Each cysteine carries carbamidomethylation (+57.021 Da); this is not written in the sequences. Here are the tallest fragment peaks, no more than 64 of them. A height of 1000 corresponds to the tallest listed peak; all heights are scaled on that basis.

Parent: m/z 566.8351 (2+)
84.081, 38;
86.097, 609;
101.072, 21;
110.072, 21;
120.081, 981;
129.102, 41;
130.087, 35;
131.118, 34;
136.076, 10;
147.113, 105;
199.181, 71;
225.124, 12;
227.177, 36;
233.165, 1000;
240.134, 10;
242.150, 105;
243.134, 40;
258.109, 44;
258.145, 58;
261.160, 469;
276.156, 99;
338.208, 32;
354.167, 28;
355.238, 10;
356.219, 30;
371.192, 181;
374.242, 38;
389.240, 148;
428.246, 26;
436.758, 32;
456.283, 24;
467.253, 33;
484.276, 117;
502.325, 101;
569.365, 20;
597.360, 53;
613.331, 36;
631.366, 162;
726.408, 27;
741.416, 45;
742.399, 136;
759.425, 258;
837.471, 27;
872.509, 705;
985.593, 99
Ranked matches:
#1 FLLQEILEK (prob. 99%)
Modified residues: none; Theoretical neutral mass: 1131.6540 Da; Precursor error: +1.5 ppm; Backbone bonds with an ion: 7 of 8; Protein's organism: Photorhabdus laumondii; Measured neutral mass: 1131.656 Da
Fragment matches:
84.081, 38 imm(K-NH3);
86.097, 609 imm(L/I);
101.072, 21 imm(Q);
110.072, 21 ?;
120.081, 981 imm(F);
129.102, 41 y1-H2O;
130.087, 35 y1-NH3;
131.118, 34 ?;
136.076, 10 ?;
147.113, 105 y1;
199.181, 71 LL-CO internal;
225.124, 12 EI-H2O internal;
227.177, 36 LL internal;
233.165, 1000 a2;
240.134, 10 ?;
242.150, 105 LQ internal;
243.134, 40 EI internal;
258.109, 44 QE internal;
258.145, 58 y2-H2O;
261.160, 469 b2;
276.156, 99 y2;
338.208, 32 EIL-H2O internal;
354.167, 28 ?;
355.238, 10 LLQ internal;
356.219, 30 EIL internal;
371.192, 181 LQE internal;
374.242, 38 b3;
389.240, 148 y3;
428.246, 26 y7-NH3++;
436.758, 32 y7++;
456.283, 24 ?;
467.253, 33 ?;
484.276, 117 LLQE internal;
502.325, 101 y4;
569.365, 20 ?;
597.360, 53 ?;
613.331, 36 b5-H2O;
631.366, 162 ?;
726.408, 27 ?;
741.416, 45 y6-H2O;
742.399, 136 y6-NH3;
759.425, 258 y6;
837.471, 27 ?;
872.509, 705 y7;
985.593, 99 y8

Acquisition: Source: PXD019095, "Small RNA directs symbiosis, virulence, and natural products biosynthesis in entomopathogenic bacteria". Organism of origin: Photorhabdus laumondii. The proteins underwent trypsin digestion. Data were collected on Q Exactive.